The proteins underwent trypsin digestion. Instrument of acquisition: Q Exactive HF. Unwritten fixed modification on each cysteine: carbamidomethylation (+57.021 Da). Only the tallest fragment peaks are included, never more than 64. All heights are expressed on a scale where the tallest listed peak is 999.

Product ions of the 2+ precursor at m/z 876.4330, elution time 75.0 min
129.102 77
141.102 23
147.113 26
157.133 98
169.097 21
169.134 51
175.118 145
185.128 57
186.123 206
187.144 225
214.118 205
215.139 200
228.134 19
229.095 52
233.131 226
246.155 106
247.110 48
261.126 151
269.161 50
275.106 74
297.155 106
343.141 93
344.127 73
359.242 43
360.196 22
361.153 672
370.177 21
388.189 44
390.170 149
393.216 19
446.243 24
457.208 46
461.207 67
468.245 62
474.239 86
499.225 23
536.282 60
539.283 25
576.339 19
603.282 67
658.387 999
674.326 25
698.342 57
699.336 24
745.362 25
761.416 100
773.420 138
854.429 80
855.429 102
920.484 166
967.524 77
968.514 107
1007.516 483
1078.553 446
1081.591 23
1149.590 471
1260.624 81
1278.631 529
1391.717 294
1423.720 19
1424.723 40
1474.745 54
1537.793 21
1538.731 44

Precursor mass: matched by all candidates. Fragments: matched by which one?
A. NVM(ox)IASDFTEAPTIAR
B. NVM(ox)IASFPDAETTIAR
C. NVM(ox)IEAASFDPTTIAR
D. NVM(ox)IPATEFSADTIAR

C, i.e. NVM(ox)IEAASFDPTTIAR. Tally of matched b and y ions: 9 for A, 10 for B, 18 for C and 9 for D.

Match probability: 99%
Fragment matches: 658.387 (y6), 361.153 (b3), 1278.631 (y12), 1007.516 (y9), 1149.590 (y11), 1078.553 (y10), 1391.717 (y13), 233.131 (internal-M(ox)I-CO), 187.144 (internal-TI-CO), 186.123 (a2), 214.118 (b2), 215.139 (internal-TI), 920.484 (y8), 261.126 (internal-M(ox)I), 390.170 (internal-M(ox)IE), 175.118 (y1), 773.420 (y7), 246.155 (y2), 297.155 (b3-CH4SO), 157.133 (internal-IA-CO), 343.141 (b3-H2O), 474.239 (b4), 1260.624 (y12-H2O), 344.127 (b3-NH3), 461.207 (internal-M(ox)IEA), 603.282 (b5), 185.128 (internal-IA), 1474.745 (y14-CH4SO), 247.110 (internal-VM(ox)), 457.208 (b4-NH3), 1538.731 (y14), 359.242 (y3), 539.283 (b5-CH4SO), 745.362 (b7), 674.326 (b6), 446.243 (a4), 360.196 (internal-VM(ox)I)